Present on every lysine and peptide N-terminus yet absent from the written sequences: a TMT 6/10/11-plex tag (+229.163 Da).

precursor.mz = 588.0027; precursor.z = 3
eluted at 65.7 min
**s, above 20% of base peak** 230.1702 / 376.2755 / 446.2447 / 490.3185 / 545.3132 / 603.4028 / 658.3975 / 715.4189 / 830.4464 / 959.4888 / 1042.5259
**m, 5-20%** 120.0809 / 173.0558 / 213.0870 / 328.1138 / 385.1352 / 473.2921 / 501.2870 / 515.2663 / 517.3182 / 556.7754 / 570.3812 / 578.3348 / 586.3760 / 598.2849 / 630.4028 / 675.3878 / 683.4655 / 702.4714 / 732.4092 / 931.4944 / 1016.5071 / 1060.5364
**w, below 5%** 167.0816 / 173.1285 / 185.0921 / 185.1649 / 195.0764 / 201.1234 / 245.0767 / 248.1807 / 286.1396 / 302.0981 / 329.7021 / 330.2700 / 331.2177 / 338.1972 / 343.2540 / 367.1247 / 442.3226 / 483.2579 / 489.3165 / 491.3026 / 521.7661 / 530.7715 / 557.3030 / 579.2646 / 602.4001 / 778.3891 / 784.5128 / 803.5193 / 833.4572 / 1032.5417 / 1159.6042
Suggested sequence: TDVIGDETVINK (near certain)
Mods: only the fixed ones
Formula: C71[13C]8H134N16[15N]2O26
Precursor error: -3.6 ppm
Share of listed intensity explained: 78%
Backbone bonds with an ion: 11 of 11
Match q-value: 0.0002
From protein: COP9 signalosome complex subunit 6 (CSN6, Q9VCY3)
Residues: 104-115
Protein's organism: Drosophila melanogaster
Order not fixed by the main ion series: none
Ions assigned:
  173.0558 int GD
  173.1285 int TV-CO
  201.1234 int TV
  230.1702 tag ion
  245.0767 int DE
  286.1396 int IGD
  302.0981 int GDE
  331.2177 b(1)
  376.2755 y(1)
  446.2447 b(2)
  473.2921 y(2)-NH3
  490.3185 y(2)
  517.3182 a(3)
  545.3132 b(3)
  586.3760 y(3)-NH3
  603.4028 y(3)
  630.4028 a(4)
  658.3975 b(4)
  702.4714 y(4)
  715.4189 b(5)
  803.5193 y(5)
  830.4464 b(6)
  931.4944 a(7)
  959.4888 b(7)
  1032.5417 a(8)
  1042.5259 b(8)-H2O
  1060.5364 b(8)
  1159.6042 b(9)

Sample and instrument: Sample origin: Drosophila melanogaster. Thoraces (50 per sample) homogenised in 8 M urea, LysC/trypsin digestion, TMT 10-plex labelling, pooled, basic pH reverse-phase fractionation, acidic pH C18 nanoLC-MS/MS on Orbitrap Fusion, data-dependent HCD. Digested with trypsin. Mass spectrometer Orbitrap Fusion, fragmentation HCD.